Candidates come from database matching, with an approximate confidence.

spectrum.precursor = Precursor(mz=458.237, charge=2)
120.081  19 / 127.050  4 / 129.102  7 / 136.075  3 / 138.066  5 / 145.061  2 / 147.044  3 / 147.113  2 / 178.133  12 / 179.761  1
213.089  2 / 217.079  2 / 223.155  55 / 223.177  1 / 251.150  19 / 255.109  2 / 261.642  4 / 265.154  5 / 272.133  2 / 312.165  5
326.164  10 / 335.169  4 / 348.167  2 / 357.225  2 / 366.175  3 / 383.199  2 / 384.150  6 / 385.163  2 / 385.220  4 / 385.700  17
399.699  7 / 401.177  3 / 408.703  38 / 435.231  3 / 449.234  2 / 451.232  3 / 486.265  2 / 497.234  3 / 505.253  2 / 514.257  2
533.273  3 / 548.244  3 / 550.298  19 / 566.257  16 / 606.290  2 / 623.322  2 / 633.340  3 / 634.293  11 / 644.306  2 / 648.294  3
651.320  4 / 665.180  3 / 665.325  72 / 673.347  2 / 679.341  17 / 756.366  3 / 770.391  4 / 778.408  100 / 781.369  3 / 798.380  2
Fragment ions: 265.154 (y(2) +FV), 550.298 (y(4) +RE), 665.325 (y(5) +D), 778.408 (y(6) +I), 251.150 (b(2) +HI), 366.175 (b(3) +D), 261.642 (b(4)^2 +R), 651.320 (b(5) +E), 326.164 (b(5)^2), 798.380 (b(6) +F), 399.699 (b(6)^2), 533.273 (y(4)-NH3), 648.294 (y(5)-NH3), 348.167 (b(3)-H2O), 505.253 (b(4)-NH3), 634.293 (b(5)-NH3), 781.369 (b(6)-NH3), 223.155 (a(2)), 623.322 (a(5)), 770.391 (a(6)), 449.234 (precursor-H2O^2), 272.133 (int(DR)), 385.220 (int(IDR)), 401.177 (int(DRE)), 548.244 (int(DREF)), 120.081 (imm(F))
Interpretation: HIDREFV (prob. 0.99)
PTMs: none
Calculated mass: 914.4610 Da
Matched intensity: 67%
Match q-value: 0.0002
Source protein: Ceruloplasmin (CP, P00450)
Organism: Homo sapiens
Measured neutral mass: 914.459 Da
Cleavage: one end was not made by the enzyme

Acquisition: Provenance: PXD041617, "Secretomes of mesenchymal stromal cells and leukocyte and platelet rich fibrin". The sample was taken from Homo sapiens. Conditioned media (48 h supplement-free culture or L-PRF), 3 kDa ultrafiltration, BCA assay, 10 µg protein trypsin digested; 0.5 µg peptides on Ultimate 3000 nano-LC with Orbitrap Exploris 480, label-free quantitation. The sample: material: L-PRF conditioned medium; extract: conditioned medium, 3 kDa ultrafiltration. Proteins were cut into peptides with trypsin. Ions fragmented via HCD.